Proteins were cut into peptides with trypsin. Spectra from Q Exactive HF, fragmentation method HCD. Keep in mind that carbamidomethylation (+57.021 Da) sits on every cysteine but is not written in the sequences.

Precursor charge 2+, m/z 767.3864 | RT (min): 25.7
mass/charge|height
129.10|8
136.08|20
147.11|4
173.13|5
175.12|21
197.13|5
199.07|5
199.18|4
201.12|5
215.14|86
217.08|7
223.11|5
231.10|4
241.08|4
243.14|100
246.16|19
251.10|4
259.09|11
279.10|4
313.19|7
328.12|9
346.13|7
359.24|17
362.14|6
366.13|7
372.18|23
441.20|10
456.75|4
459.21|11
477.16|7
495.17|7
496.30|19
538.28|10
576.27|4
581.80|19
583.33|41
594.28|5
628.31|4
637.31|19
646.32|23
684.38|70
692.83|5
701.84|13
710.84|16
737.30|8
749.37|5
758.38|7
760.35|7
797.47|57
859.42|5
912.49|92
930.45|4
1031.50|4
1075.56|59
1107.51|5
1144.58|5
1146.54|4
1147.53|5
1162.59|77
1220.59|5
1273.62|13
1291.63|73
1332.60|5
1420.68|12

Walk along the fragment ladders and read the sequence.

With a charge of 2+, the precursor at m/z 767.3864 amounts to 1532.758 Da as a neutral molecule.

y series, reading in from the C-terminus, initial value water plus a proton (19.018):
y1 175.12: +156.10 = R
y2 246.16: +71.04 = A
y3 359.24: +113.08 = L/I
y4 496.30: +137.06 = H
y5 583.33: +87.03 = S
y6 684.38: +101.05 = T
y7 797.47: +113.09 = L/I
y8 912.49: +115.02 = D
y9 1075.56: +163.07 = Y
y10 1162.59: +87.03 = S
y11 1291.63: +129.04 = E
y12 1420.68: +129.05 = E
Intact peptide (MH+) less the final y ion: 113.09 = L/I

b ions, from the N-terminus, starting at a proton (1.007):
b2 243.14: +242.13 = a gap (could be E + L/I, or K + N, in either order)
b3 372.18: +129.04 = E
b4 459.21: +87.03 = S
b6 737.30: +278.09 = a gap (could be D + Y, or F + M, or M + M(+15.99), in either order)

The matched peptide is LEESYDLTSHLAR, calculated mass 1532.747 Da. These steps cannot tell L from I.

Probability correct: 99%
Assignments: 175.12 -> y1, 246.16 -> y2, 359.24 -> y3, 496.30 -> y4, 583.33 -> y5, 684.38 -> y6, 797.47 -> y7, 912.49 -> y8, 456.75 -> y8²⁺, 1075.56 -> y9, 538.28 -> y9²⁺, 1162.59 -> y10, 581.80 -> y10²⁺, 1291.63 -> y11, 646.32 -> y11²⁺, 1420.68 -> y12, 710.84 -> y12²⁺, 243.14 -> b2, 372.18 -> b3, 459.21 -> b4, 737.30 -> b6, 1144.58 -> y10-H2O, 1273.62 -> y11-H2O, 637.31 -> y11-H2O²⁺, 701.84 -> y12-H2O²⁺, 441.20 -> b4-H2O, 215.14 -> a2, 758.38 -> parent-H2O²⁺, 199.07 -> int. ES-H2O, 217.08 -> int. ES, 223.11 -> int. SY-CO, 231.10 -> int. EE-CO, 241.08 -> int. EE-H2O, 251.10 -> int. SY, 259.09 -> int. EE, 279.10 -> int. YD, 328.12 -> int. EES-H2O, 346.13 -> int. EES, 366.13 -> int. SYD, 495.17 -> int. ESYD, 136.08 -> imm Y